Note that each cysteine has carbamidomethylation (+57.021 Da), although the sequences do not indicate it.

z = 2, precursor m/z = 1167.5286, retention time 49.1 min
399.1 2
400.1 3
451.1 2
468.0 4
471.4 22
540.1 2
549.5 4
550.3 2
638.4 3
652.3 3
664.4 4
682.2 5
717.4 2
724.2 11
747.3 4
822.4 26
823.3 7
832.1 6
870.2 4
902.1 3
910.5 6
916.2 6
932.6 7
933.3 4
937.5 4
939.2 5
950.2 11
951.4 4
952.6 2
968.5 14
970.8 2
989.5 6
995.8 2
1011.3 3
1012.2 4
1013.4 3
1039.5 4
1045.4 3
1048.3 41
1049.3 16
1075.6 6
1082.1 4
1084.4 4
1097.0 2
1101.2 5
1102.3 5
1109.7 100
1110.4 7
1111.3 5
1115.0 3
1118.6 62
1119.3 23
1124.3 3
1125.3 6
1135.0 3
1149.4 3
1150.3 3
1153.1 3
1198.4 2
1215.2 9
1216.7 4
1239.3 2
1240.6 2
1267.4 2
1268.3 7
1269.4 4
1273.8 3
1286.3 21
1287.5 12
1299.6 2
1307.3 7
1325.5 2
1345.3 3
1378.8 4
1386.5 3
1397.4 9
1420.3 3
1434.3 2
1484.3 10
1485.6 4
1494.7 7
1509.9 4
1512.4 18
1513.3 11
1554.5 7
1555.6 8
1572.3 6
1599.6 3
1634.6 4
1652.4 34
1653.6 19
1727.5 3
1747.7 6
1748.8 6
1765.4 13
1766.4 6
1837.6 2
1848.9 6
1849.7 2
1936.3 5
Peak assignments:
- 471.4: y5
- 1048.3: y10
- 1119.3: y11 +A
- 1397.4: y13 +MF
- 1484.3: y14 +S
- 1555.6: y15 +A
- 1652.4: y16 +P
- 968.5: y19^2 +SPV
- 399.1: b4
- 682.2: b7 +SPV
- 937.5: b10 +PAS
- 1215.2: b12 +MF
- 1286.3: b13 +A
- 1512.4: b15 +PE
- 540.1: y6-H3PO4
- 724.2: y8-H3PO4
- 950.2: y10-H3PO4
- 1299.6: y13-H3PO4
- 1386.5: y14-H3PO4
- 1554.5: y16-H3PO4
- 1634.6: y16-H2O
- 1837.6: y19-H3PO4
- 468.0: b5-H2O
- 832.1: b9-H2O
- 1494.7: b15-H2O
- 1765.4: b18-H3PO4
- 822.4: y8 or a9
- 1118.6: precursor-H3PO4^2
- 1049.3: y10 isotope
- 1287.5: b13 isotope
- 1513.3: b15 isotope
- 1766.4: b18-H3PO4 isotope
Possible peptides: {"SPVDSPVPASMFAPEPSS(ph)PGAAR": 0.95, "SPVDSPVPASMFAPEPS(ph)SPGAAR": 0.05}
Modified residues: phosphorylation on S18; Monoisotopic mass: 2333.0399 Da; Precursor mass error: +1.2 ppm; Bond coverage: 9 of 22; Source protein: GTP-binding protein 1 (Gtpbp1, O08582); Species: Mus musculus; Precursor neutral mass: 2333.043 Da; Order not shown by the fragments: S1-D4, S5-V7, M11-F12, P14-E15, P16-S18, P19-R23

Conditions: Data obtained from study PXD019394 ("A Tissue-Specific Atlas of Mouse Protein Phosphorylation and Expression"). Biological source: Mus musculus. Sample details: run type: fraction series; material: testis; extract: phosphopeptides, SCX-IMAC enrichment; fraction: 3. Protease: trypsin. Mass spectrometer: LTQ Orbitrap. Fragmentation method: CID. Fragment tolerance: 0.5 m/z.